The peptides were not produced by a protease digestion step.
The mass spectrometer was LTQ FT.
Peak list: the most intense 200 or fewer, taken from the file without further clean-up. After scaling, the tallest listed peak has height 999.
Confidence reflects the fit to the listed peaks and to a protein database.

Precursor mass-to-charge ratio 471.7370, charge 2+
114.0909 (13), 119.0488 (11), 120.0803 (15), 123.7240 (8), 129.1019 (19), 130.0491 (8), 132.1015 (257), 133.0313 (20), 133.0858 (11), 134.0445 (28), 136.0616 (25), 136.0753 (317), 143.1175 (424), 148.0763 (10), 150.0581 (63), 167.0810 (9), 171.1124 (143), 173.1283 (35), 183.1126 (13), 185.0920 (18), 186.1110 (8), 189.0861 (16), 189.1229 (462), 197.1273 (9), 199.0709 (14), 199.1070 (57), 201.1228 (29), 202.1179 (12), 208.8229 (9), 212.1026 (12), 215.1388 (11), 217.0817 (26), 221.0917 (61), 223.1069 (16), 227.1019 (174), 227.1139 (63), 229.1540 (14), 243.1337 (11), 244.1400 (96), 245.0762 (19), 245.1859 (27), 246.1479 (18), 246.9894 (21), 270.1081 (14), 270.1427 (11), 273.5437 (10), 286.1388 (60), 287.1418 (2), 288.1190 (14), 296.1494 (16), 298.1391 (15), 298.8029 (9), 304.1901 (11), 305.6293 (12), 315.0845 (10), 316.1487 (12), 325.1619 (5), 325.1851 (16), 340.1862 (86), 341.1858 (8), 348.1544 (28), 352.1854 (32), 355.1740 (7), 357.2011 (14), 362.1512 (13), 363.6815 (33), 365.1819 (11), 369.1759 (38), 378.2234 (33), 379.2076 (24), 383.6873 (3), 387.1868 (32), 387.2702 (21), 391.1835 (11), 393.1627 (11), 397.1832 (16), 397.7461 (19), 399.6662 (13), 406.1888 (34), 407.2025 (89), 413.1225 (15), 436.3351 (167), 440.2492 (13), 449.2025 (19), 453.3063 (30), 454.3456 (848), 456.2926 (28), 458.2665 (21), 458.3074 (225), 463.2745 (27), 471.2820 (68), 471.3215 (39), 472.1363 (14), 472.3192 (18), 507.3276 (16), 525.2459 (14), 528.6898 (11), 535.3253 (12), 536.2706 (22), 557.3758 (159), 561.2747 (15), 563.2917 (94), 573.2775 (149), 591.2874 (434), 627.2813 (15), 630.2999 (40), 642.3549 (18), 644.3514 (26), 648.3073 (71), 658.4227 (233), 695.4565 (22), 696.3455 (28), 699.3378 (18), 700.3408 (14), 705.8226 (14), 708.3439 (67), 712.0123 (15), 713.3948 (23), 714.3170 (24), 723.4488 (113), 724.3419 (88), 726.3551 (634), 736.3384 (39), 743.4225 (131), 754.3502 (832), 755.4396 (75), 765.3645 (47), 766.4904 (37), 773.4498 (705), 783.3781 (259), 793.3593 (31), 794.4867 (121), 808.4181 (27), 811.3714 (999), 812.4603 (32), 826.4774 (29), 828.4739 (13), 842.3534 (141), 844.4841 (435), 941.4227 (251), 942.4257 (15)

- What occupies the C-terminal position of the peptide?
  L/I, that is, leucine or isoleucine.

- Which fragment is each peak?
  114.0909 -> y1-18, 132.1015 -> y1, 136.0753 -> imm(Y), 189.1229 -> y2, 227.1139 -> b2-17, 244.1400 -> b2, 296.1494 -> b5(2+), 348.1544 -> int YPS, 352.1854 -> y3, 379.2076 -> a3, 397.1832 -> b7-18(2+), 406.1888 -> b7(2+), 407.2025 -> b3, 536.2706 -> y5, 563.2917 -> a5, 573.2775 -> b5-18, 591.2874 -> b5, 699.3378 -> y6, 700.3408 -> y6 isotope, 726.3551 -> a6, 736.3384 -> b6-18, 754.3502 -> b6, 783.3781 -> a7, 793.3593 -> b7-18, 811.3714 -> b7

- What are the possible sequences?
  * SRYPSYGL	very likely
Probable second peptide in the scan: VADTVARVL [z=2] - 171.1124 -> b2, 286.1388 -> b3, 387.1868 -> b4, 387.2702 -> y3, 458.3074 -> y4, 557.3758 -> y5, 658.4227 -> y6, 713.3948 -> b7, 773.4498 -> y7, 812.4603 -> b8, 844.4841 -> y8